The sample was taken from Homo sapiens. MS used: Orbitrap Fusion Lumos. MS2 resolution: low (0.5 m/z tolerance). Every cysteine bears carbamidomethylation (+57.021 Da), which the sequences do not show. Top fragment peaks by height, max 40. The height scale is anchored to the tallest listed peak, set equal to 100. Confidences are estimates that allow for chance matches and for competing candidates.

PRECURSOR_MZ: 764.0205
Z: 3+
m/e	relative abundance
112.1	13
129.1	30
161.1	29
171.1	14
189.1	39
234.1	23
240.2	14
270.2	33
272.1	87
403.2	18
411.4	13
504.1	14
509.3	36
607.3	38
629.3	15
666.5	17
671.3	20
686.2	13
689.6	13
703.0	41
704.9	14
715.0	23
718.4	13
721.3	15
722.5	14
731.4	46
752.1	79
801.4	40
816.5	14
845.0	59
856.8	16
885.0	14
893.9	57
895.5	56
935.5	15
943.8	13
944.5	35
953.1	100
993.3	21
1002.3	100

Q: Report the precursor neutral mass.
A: 2289.040 Da, found by subtracting 1.00728 from the m/z and multiplying the difference by 3.

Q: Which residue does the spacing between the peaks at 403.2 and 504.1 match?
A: A residue mass of 101.0, that of threonine (T), matches the observed gap of 100.9.

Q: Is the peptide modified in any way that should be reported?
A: Yes, list phosphorylation on S19.

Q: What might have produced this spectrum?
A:
* TSVDTGQVSRPENPSQPAS[Phospho]PR, 0.99

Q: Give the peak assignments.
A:
272.1	y2
607.3	y5
752.1	y13++
801.4	y14++
893.9	y16++
944.5	y17++
1002.3	y18++
189.1	b2
403.2	b4
504.1	b5
689.6	b7
629.3	b12++
686.2	b13++
509.3	y5-H3PO4
718.4	y6-NH3
411.4	y8-H3PO4++
703.0	y13-H3PO4++
816.5	y15-H3PO4++
845.0	y16-H3PO4++
885.0	y16-H2O++
895.5	y17-H3PO4++
953.1	y18-H3PO4++
270.2	b3-H2O
671.3	b7-H2O
161.1	a2
171.1	b2-H2O or y3-H3PO4++
935.5	y9-H3PO4 or y17-H2O++
731.4	precursor-H3PO4+++

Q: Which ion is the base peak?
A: m/z 953.1 is y18-H3PO4++: the last 18 residues (DTGQVSRPENPSQPASPR), charge 2+ after loss of phosphoric acid.

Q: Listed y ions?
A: y2, y5, y13, y14, y16, y17 and y18.